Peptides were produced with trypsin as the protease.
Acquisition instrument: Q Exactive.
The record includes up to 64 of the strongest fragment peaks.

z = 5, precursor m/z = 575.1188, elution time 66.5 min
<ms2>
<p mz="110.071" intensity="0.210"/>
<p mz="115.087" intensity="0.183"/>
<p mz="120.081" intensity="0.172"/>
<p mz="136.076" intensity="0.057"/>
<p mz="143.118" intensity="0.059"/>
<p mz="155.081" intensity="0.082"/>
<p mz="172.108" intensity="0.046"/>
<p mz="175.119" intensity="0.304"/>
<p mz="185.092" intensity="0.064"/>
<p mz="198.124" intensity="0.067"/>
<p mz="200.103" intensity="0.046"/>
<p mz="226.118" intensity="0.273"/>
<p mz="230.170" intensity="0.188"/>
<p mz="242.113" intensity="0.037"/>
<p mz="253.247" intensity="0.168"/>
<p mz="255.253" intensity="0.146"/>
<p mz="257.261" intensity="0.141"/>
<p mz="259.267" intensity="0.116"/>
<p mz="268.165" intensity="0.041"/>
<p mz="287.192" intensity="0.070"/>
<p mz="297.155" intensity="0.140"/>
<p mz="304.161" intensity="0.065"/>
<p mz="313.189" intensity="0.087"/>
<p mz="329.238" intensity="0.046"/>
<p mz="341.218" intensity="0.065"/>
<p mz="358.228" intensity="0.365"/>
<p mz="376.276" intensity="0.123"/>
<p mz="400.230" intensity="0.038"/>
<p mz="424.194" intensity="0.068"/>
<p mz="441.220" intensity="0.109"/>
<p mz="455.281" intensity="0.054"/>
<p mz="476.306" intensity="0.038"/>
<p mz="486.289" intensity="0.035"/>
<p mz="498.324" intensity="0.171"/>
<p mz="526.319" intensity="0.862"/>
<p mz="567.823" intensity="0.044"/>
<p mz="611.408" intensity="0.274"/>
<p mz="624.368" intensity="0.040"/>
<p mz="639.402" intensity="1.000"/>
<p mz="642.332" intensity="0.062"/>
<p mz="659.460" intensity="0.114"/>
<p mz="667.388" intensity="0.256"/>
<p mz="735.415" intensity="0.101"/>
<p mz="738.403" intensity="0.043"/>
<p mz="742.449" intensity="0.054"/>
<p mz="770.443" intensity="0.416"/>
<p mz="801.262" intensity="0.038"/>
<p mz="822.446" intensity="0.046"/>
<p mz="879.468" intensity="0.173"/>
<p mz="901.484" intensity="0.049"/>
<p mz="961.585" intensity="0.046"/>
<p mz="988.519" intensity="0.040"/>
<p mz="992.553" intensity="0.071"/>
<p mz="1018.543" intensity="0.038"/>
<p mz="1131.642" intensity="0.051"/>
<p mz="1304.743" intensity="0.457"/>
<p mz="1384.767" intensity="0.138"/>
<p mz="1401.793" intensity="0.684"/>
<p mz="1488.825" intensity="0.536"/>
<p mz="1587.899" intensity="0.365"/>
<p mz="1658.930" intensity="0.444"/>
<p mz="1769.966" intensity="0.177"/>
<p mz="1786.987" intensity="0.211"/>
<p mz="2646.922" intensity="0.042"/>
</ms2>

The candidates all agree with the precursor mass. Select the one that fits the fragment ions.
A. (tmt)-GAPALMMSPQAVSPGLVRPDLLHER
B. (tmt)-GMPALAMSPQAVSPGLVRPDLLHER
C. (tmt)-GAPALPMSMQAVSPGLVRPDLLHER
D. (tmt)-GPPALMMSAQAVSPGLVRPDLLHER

Candidate A.

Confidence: confident
Marked peaks: 175.119 is y1, 304.161 is y2, 441.220 is y3, 667.388 is y5, 879.468 is y7, 567.823 is y9(2+), 624.368 is y10(2+), 1304.743 is y11, 1401.793 is y12, 1488.825 is y13, 1587.899 is y14, 1658.930 is y15, 1786.987 is y16, 287.192 is b1, 358.228 is b2, 455.281 is b3, 526.319 is b4, 639.402 is b5, 770.443 is b6, 901.484 is b7, 988.519 is b8, 424.194 is y3-NH3, 1018.543 is y8-NH3, 1384.767 is y12-NH3, 1769.966 is y16-NH3, 498.324 is a4, 611.408 is a5, 742.449 is a6, 155.081 is PG internal, 172.108 is QA-CO internal, 185.092 is SP internal, 198.124 is PQ-CO internal, 200.103 is QA internal, 226.118 is PQ internal, 242.113 is SPG internal, 268.165 is PGL internal, 297.155 is PQA internal, 110.071 is H immonium, 230.170 is tag ion